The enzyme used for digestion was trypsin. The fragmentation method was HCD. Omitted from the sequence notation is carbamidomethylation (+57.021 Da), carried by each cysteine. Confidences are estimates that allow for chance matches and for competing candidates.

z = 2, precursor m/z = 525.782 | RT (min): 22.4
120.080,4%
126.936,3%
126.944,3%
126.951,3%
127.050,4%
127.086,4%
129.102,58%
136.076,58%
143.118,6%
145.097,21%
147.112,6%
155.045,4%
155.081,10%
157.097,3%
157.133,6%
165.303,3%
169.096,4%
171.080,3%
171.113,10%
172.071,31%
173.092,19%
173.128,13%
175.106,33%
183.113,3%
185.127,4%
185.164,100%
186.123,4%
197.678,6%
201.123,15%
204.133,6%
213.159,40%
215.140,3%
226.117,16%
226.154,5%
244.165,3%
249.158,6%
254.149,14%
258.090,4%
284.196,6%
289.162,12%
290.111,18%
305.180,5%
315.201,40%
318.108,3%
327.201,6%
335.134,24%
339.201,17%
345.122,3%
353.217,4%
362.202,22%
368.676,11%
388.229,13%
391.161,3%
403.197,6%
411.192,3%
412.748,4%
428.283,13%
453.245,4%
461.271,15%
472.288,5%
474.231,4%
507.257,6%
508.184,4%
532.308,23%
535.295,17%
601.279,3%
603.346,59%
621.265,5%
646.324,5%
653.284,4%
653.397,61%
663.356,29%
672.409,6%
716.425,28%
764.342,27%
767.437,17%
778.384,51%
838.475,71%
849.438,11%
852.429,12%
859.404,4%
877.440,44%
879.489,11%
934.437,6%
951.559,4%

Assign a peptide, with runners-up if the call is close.
GNYLAAVGTGK 99%

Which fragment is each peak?
y(7) = 603.346, y(1)-H2O = 129.102, imm Y = 136.076, b(2) = 172.071, y(8) = 716.425, b(3) = 335.134, y(6) = 532.308, y(4) = 362.202, y(5) = 461.271, y(9) = 879.489, y(1) = 147.112, y(2) = 204.133, y(3) = 305.180, b(2)-NH3 = 155.045, y(2)-H2O = 186.123, b(3)-NH3 = 318.108

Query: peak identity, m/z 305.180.
The ion y(3) accounts for m/z 305.180: the last 3 residues (TGK), charge 1+.